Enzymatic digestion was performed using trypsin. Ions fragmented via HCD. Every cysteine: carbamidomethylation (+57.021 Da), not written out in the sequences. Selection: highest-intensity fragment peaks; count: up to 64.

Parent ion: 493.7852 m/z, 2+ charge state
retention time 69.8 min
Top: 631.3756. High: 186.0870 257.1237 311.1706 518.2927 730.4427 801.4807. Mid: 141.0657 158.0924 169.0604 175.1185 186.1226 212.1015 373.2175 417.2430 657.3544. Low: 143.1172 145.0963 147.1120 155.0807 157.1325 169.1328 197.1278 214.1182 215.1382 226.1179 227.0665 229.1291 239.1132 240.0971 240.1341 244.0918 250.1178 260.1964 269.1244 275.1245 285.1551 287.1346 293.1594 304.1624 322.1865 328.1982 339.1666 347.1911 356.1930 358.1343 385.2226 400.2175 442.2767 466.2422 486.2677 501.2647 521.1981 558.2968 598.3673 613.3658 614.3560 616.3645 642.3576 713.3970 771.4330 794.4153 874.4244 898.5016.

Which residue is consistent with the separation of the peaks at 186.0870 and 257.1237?
With a residue mass of 71.0371, alanine (A) matches the gap of 71.0367.

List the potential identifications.
- ANAVITLER	confident, 99%

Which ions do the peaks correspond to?
175.1185 (y1); 304.1624 (y2); 417.2430 (y3); 518.2927 (y4); 631.3756 (y5); 730.4427 (y6); 801.4807 (y7); 186.0870 (b2); 257.1237 (b3); 356.1930 (b4); 287.1346 (y2-17); 400.2175 (y3-17); 501.2647 (y4-17); 613.3658 (y5-18); 898.5016 (y8-17); 169.0604 (b2-17); 239.1132 (b3-18); 240.0971 (b3-17); 339.1666 (b4-17); 158.0924 (a2); 229.1291 (a3); 328.1982 (a4); 197.1278 (int IT-18); 215.1382 (int IT); 285.1551 (int NAV)
Probably co-isolated: DQNYPGAIAIHHPNVAEK [z=4] - 147.1120 (y1); 244.0918 (b2); 347.1911 (y3); 358.1343 (b3); 521.1981 (b4); 657.3544 (y6); 794.4153 (y7)